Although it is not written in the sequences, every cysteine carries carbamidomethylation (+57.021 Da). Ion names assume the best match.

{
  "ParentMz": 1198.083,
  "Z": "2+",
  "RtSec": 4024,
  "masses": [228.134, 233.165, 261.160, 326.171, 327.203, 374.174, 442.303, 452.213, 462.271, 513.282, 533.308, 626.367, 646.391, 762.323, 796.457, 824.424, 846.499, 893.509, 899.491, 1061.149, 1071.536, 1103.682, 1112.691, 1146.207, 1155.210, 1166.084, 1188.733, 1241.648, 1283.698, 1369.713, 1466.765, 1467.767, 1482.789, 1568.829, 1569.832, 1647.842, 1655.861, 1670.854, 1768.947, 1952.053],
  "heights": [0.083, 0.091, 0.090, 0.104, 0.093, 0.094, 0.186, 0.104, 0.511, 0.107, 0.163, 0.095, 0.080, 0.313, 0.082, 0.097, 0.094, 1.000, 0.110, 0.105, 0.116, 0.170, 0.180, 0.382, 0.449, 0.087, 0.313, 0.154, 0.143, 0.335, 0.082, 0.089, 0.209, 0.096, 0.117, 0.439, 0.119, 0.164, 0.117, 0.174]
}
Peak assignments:
mz,ion
462.27,y4
1647.84,y16
533.31,y5
824.42,y16(2+)
1166.08,prec-CH4SO(2+)
646.39,y6
Call: GDSLLDM[+15.9949]PCGDGTLTSLLAPAFK (60%) / none of these (40%)
Neutral mass: 2394.151 Da

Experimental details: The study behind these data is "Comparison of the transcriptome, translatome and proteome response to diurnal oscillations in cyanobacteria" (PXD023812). The analysed material came from Synechocystis sp. PCC 6803 substr. GT-I. Sample details: strain: PCC 6803 substrain GT-I; material: cells; medium: BG-11; setting: turbidostat photobioreactor, artificial day-night light regime, 7% CO2. Proteins were proteolysed with trypsin. Run on Q Exactive HF, fragmented with HCD.